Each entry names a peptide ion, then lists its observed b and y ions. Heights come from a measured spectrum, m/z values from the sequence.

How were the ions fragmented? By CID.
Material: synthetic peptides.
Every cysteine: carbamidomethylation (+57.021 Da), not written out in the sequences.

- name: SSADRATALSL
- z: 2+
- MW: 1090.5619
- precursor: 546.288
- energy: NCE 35
                  mass  RelativeIntensity (%)             assignment
               219.134                     53                     y2
               332.218                     11                     y3
               403.255                      8                     y4
               423.738                      7                   y8++
               437.225                     15                   b9++
               459.256                      4                   y9++
               480.741                     70                  b10++
               502.772                      3                  y10++
               504.303                      4                     y5
               517.237                      3                     b5
               575.340                      1                     y6
               588.274                      6                     b6
               689.321                     20                     b7
               731.441                      1                     y7
               760.358                     24                     b8
               846.468                      2                     y8
               873.442                    100                     b9
               917.505                      3                     y9
               960.474                      7                    b10
$$$$

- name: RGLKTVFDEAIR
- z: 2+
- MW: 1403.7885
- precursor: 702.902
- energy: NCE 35
                  mass  RelativeIntensity (%)             assignment
               288.203                      4                     y2
               327.214                      1                     b3
               359.240                     14                     y3
               455.309                      4                     b4
               459.264                      3                   b8++
               488.283                     84                     y4
               539.798                      2                   y9++
               556.357                      2                     b5
               559.304                      2                  b10++
               596.340                     10                  y10++
               603.310                      4                     y5
               615.846                      4                  b11++
               624.851                      3                  y11++
               655.425                      4                     b6
               750.378                      5                     y6
               802.493                      4                     b7
               849.446                      6                     y7
               917.520                    100                     b8
               950.494                     10                     y8
              1046.563                     18                     b9
              1078.589                      3                     y9
              1117.600                      8                    b10
              1191.673                      7                    y10
              1230.684                     16                    b11
              1248.695                     13                    y11
$$$$

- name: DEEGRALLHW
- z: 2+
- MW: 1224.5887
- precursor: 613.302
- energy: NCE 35
                  mass  RelativeIntensity (%)             assignment
               205.097                      3                     y1
               245.077                      2                     b2
               342.156                     24                     y2
               398.235                      2                   y6++
               426.746                      9                   y7++
               431.141                      2                     b4
               455.240                      9                     y3
               491.267                     19                   y8++
               511.257                    100                   b9++
               555.788                     32                   y9++
               568.324                      2                     y4
               587.242                      4                     b5
               639.361                      3                     y5
               658.279                      3                     b6
               771.363                     19                     b7
               852.484                      4                     y7
               884.447                     99                     b8
               981.526                      3                     y8
              1021.506                     15                     b9
$$$$

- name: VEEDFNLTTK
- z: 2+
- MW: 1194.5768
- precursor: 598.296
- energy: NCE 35
                  mass  RelativeIntensity (%)             assignment
               229.118                     28                     b2
               248.160                      3                     y2
               349.208                     10                     y3
               358.161                      6                     b3
               462.292                      5                     y4
               473.188                      7                     b4
               484.240                      2                   y8++
               548.761                      6                   y9++
               576.335                     14                     y5
               620.256                      4                     b5
               723.404                     11                     y6
               734.299                      2                     b6
               838.430                     21                     y7
               847.383                      6                     b7
               948.431                      3                     b8
               967.473                    100                     y8
              1049.479                      2                     b9
              1096.516                      6                     y9
$$$$

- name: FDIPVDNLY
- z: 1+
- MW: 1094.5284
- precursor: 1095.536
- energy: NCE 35
                  mass  RelativeIntensity (%)             assignment
               409.208                      2                     y3
               473.239                      1                     b4
               572.308                      6                     b5
               687.335                      6                     b6
               720.356                    100                     y6
               801.378                     21                     b7
               833.440                     14                     y7
               914.462                     69                     b8
$$$$

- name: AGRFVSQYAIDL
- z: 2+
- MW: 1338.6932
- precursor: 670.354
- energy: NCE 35
                  mass  RelativeIntensity (%)             assignment
               247.129                     12                     y2
               285.167                      4                     b3
               360.213                      6                     y3
               431.250                      4                     y4
               432.235                      3                     b4
               455.233                      3                   b8++
               490.751                     26                   b9++
               531.304                     15                     b5
               547.293                     40                  b10++
               594.313                     11                     y5
               604.807                    100                  b11++
               606.325                     23                  y10++
               618.336                      8                     b6
               634.835                      6                  y11++
               722.372                      3                     y6
               746.394                     14                     b7
               809.404                      8                     y7
               908.472                      1                     y8
               909.458                     13                     b8
               980.495                     30                     b9
              1055.541                      2                     y9
              1093.579                     31                    b10
              1208.606                      1                    b11
              1211.642                      2                    y10
$$$$

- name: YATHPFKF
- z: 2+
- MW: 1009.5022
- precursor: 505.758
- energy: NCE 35
                  mass  RelativeIntensity (%)             assignment
               166.086                      8                     y1
               235.108                      4                     b2
               294.181                      4                     y2
               336.155                      2                     b3
               338.184                      4                   y5++
               359.171                      4                   b6++
               388.708                     13                   y6++
               423.219                     49                   b7++
               424.227                     11                   y7++
               441.250                      3                     y3
               473.214                    100                     b4
               538.302                     15                     y4
               675.361                      5                     y5
               717.336                      7                     b6
               776.409                      8                     y6
               845.430                     12                     b7
               847.446                      2                     y7
$$$$

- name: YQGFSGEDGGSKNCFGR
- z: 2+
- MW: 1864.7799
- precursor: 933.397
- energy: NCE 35
                  mass  RelativeIntensity (%)             assignment
               292.129                      5                     b2
               349.151                      5                     b3
               379.209                      4                     y3
               491.730                      3                   y9++
               496.219                      3                     b4
               539.240                     11                     y4
               549.243                      3                  y10++
               583.251                      2                     b5
               642.275                      5                  y12++
               653.282                     24                     y5
               685.791                     13                  y13++
               759.326                     12                  y14++
               769.315                      5                     b7
               781.377                     10                     y6
               787.836                     76                  y15++
               851.866                      5                  y16++
               868.409                     10                     y7
               884.342                     26                     b8
               925.431                     12                     y8
               982.452                    100                     y9
              1085.417                      2                    b11
              1097.479                     32                    y10
              1213.512                      5                    b12
              1226.522                      7                    y11
              1283.543                     25                    y12
              1327.555                      3                    b13
              1370.575                     30                    y13
              1487.586                      2                    b14
              1517.644                      4                    y14
              1574.665                     19                    y15
              1634.654                      2                    b15
              1691.675                      1                    b16
$$$$

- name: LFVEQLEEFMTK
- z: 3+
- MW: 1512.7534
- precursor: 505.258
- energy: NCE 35
                  mass  RelativeIntensity (%)             assignment
               248.160                      5                     y2
               261.160                     44                     b2
               263.638                      5                   y4++
               328.160                      5                   y5++
               360.228                     14                     b3
               379.201                      5                     y3
               392.681                     33                   y6++
               449.223                     23                   y7++
               489.271                     42                     b4
               513.252                      7                   y8++
               526.269                     16                     y4
               577.774                     12                   y9++
               617.329                    100                     b5
               627.308                     51                  y10++
               655.312                     67                     y5
               700.842                     14                  y11++
               730.413                     33                     b6
               784.355                     77                     y6
               859.456                     12                     b7
               897.439                      7                     y7
               988.499                      9                     b8
              1135.567                      2                     b9
$$$$